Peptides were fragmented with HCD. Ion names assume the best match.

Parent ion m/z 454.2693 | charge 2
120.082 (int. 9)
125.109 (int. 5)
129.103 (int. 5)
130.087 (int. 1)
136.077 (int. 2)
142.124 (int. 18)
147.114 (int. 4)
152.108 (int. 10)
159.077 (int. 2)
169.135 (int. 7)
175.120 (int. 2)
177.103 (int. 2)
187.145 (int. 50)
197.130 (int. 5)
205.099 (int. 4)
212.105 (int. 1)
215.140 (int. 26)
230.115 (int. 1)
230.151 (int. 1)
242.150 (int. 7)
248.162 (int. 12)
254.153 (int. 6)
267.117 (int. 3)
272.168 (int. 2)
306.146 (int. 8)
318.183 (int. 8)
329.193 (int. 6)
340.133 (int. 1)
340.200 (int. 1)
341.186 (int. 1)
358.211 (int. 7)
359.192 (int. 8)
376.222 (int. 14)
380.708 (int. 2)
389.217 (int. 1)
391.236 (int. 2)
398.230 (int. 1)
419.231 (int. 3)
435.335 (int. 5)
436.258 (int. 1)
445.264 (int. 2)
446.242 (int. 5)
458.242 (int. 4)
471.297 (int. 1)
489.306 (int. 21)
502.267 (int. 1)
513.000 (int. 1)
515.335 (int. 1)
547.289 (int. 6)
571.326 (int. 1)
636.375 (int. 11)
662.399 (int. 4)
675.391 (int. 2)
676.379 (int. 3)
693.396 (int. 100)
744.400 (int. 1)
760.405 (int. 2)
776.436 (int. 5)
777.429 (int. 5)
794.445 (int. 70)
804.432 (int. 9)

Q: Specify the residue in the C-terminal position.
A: Lysine, K.

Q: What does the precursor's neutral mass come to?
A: By the relation M = (m/z − 1.00728) × 2, M is 906.524 Da.

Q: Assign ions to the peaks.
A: 120.08 = Imm-F | 129.10 = y1-H2O | 130.09 = y1-NH3 | 147.11 = y1 | 159.08 = int(TG) | 177.10 = int(GF-CO) | 187.15 = a2 | 197.13 = b2-H2O | 205.10 = int(GF) | 212.11 = int(QT-H2O) | 215.14 = b2 | 230.12 = int(QT) | 230.15 = y2-H2O | 242.15 = int(LQ) | 248.16 = y2 | 254.15 = b3-H2O | 306.15 = int(TGF) | 318.18 = int(GFL) | 358.21 = y3-H2O | 359.19 = y3-NH3 | 376.22 = y3 | 389.22 = y7-NH3^2 | 391.24 = a4 | 419.23 = b4 | 445.26 = precursor-H2O^2 | 446.24 = int(GFLQ) | 471.30 = y4-H2O | 489.31 = y4 | 636.38 = y5 | 675.39 = y6-H2O | 693.40 = y6 | 744.40 = b7-NH3 | 776.44 = y7-H2O | 794.45 = y7

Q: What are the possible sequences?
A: LTGFLQTK - 0.99

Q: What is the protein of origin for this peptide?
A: rRNA methyltransferase 1, mitochondrial (MRM1, Q6IN84), residues 207 to 214.

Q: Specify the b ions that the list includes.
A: b2 and b4.

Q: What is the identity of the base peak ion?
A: The signal at m/z 693.396 is annotated y6: the last 6 residues (GFLQTK), charge 1+.